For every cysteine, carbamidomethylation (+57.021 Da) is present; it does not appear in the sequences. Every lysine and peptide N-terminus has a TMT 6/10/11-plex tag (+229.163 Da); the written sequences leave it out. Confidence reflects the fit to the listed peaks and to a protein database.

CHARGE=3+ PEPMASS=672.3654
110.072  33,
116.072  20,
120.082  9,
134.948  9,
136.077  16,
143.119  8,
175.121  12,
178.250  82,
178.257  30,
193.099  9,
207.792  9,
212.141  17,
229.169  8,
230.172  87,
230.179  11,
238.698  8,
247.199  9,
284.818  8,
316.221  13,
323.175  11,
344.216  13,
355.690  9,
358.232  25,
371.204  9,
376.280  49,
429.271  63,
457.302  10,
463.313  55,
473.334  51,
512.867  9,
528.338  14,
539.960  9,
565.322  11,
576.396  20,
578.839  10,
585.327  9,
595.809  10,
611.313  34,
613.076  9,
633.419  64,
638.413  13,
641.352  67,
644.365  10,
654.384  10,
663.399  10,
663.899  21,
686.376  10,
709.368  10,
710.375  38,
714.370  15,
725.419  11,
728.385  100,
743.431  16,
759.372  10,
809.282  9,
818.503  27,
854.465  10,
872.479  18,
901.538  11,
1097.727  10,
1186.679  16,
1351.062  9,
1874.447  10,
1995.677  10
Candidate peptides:
1. QAPDSPPQM(ox)GQGISK - 99%
Mods: oxidation on M9; Molecular formula: C80[13C]8H145N21[15N]2O28S; Mass error: +9.1 ppm; Backbone bonds with an ion: 9 of 14; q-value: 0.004; Protein: Aromatic acid exporter family member 1 (Dhaf_2854, B8FXF8); Protein positions: 258-272; Observed mass: 2014.074 Da; Residues the ladder does not order: P3-D4, P6-M9, G10-Q11
Peak annotations:
y1: 376.280
y2: 463.313
y3: 576.396
y4: 633.419
y6: 818.503
b1: 358.232
b2: 429.271
b4: 641.352
b5: 728.385
y7-64: 901.538
b5-18: 710.375
PPQ internal: 323.175
cleaved tag: 230.172

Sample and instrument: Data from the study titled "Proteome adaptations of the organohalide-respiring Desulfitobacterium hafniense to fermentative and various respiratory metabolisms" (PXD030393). Sample from Desulfitobacterium hafniense DCB-2. Conditions of this sample: strain: DCB-2; material: cells; extract: OFF-Gel peptide fraction; fraction: 04. Proteins were cut into peptides with trypsin. Mass spectrometer: Orbitrap Fusion Lumos. Fragmentation method: HCD.